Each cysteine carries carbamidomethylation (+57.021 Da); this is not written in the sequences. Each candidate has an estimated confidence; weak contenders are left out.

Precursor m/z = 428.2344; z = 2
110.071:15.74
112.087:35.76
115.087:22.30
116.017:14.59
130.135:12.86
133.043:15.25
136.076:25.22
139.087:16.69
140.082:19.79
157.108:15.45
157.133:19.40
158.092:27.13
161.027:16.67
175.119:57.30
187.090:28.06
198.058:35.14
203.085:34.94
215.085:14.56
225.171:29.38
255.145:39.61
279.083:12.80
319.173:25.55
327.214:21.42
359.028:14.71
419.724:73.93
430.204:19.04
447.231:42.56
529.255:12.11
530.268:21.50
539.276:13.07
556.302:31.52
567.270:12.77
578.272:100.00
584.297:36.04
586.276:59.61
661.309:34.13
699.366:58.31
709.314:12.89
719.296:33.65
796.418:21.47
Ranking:
  RLGPCPR (prob. 0.99)
PTMs: only the fixed ones; Molecular formula: C35H62N14O9S; Calculated mass: 854.4545 Da; Precursor mass error: -0.3 ppm; Share of listed intensity explained: 43%; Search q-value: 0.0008; Species: Mus musculus; Neutral mass: 854.454 Da
Labelled peaks:
112.087	imm. R-NH3
133.043	imm. C(cam)
157.108	y1-H2O
158.092	y1-NH3
175.119	y1
255.145	y2-NH3
327.214	b3
419.724	precursor-NH3²⁺
529.255	y4
556.302	a5
567.270	b5-NH3
584.297	b5
586.276	y5
699.366	y6

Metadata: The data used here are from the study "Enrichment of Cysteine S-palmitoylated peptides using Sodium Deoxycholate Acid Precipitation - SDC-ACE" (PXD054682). The study's record names Acyrthosiphon pisum and Mus musculus. Carbonate membrane enrichment, NEM blocking of free cysteines, Lys-C/trypsin digestion, TMTpro labelling, SDC acid precipitation, DTT de-palmitoylation and iodoacetamide alkylation, high-pH RP fractionation into 20 fractions; nanoLC C18, Orbitrap Exploris 480, HCD. Sample details: material: tissue membrane protein fraction (pooled TMT mix of six tissues); tmt channels: kidney, heart, brain, liver, brown adipose tissue, white adipose tissue (2 replicates each), tissue mixture; extract: SDC-ACE enriched de-palmitoylated peptides; method: TMTpro labelling, high pH RP fractionation, Orbitrap Exploris 480, HCD; fraction: high pH fraction 02. Digestion of the proteins employed trypsin. Spectra were acquired by HCD fragmentation.